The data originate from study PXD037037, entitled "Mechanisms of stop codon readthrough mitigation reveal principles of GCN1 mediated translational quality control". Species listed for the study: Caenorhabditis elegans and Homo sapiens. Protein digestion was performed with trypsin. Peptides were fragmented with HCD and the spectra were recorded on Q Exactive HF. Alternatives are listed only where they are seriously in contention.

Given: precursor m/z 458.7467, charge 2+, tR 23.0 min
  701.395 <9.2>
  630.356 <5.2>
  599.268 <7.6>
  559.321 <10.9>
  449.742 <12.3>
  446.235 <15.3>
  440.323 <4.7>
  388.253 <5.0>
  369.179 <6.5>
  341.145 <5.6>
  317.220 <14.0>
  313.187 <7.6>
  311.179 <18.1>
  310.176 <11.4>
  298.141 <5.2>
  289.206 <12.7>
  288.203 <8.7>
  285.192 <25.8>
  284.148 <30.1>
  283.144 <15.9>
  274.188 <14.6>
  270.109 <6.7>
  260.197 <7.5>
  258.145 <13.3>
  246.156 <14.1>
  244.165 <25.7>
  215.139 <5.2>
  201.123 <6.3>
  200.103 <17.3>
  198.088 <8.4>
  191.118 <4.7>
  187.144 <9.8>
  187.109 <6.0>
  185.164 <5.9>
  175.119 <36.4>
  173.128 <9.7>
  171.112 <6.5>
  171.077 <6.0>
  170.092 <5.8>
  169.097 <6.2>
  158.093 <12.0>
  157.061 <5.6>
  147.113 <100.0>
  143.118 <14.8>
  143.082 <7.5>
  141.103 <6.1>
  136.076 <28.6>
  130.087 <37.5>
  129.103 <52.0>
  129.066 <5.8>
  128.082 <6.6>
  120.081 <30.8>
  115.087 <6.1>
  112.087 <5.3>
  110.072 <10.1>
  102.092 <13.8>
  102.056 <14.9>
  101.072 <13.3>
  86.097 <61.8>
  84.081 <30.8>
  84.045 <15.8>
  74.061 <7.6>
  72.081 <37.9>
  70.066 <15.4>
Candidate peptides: {"QSAALAEAR": "99%"}
Modifications: none
Elemental formula: C37H65N13O14
Monoisotopic mass: 915.4774 Da
Error: +1.6 ppm
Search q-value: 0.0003
Species: Caenorhabditis elegans
Observed mass: 915.479 Da
Residues the ladder does not order: Q1-S2, A6-E7
Marked peaks:
  701.395 <9.2> y7+
  630.356 <5.2> y6+
  599.268 <7.6> unassigned
  559.321 <10.9> y5+
  449.742 <12.3> precursor-H2O++
  446.235 <15.3> y4+
  440.323 <4.7> unassigned
  388.253 <5.0> unassigned
  369.179 <6.5> unassigned
  341.145 <5.6> b4-NH3+
  317.220 <14.0> unassigned
  313.187 <7.6> unassigned
  311.179 <18.1> unassigned
  310.176 <11.4> unassigned
  298.141 <5.2> unassigned
  289.206 <12.7> unassigned
  288.203 <8.7> unassigned
  285.192 <25.8> unassigned
  284.148 <30.1> unassigned
  283.144 <15.9> unassigned
  274.188 <14.6> unassigned
  270.109 <6.7> b3-NH3+
  260.197 <7.5> unassigned
  258.145 <13.3> unassigned
  246.156 <14.1> y2+
  244.165 <25.7> unassigned
  215.139 <5.2> unassigned
  201.123 <6.3> unassigned
  200.103 <17.3> unassigned
  198.088 <8.4> b2-H2O+
  191.118 <4.7> unassigned
  187.144 <9.8> unassigned
  187.109 <6.0> unassigned
  185.164 <5.9> unassigned
  175.119 <36.4> y1+
  173.128 <9.7> unassigned
  171.112 <6.5> unassigned
  171.077 <6.0> unassigned
  170.092 <5.8> unassigned
  169.097 <6.2> unassigned
  158.093 <12.0> y1-NH3+
  157.061 <5.6> unassigned
  147.113 <100.0> unassigned
  143.118 <14.8> unassigned
  143.082 <7.5> unassigned
  141.103 <6.1> unassigned
  136.076 <28.6> unassigned
  130.087 <37.5> unassigned
  129.103 <52.0> unassigned
  129.066 <5.8> unassigned
  128.082 <6.6> unassigned
  120.081 <30.8> unassigned
  115.087 <6.1> unassigned
  112.087 <5.3> imm. R-NH3
  110.072 <10.1> unassigned
  102.092 <13.8> unassigned
  102.056 <14.9> imm. E
  101.072 <13.3> a1+
  86.097 <61.8> imm. L/I
  84.081 <30.8> unassigned
  84.045 <15.8> imm. E-H2O
  74.061 <7.6> unassigned
  72.081 <37.9> unassigned
  70.066 <15.4> unassigned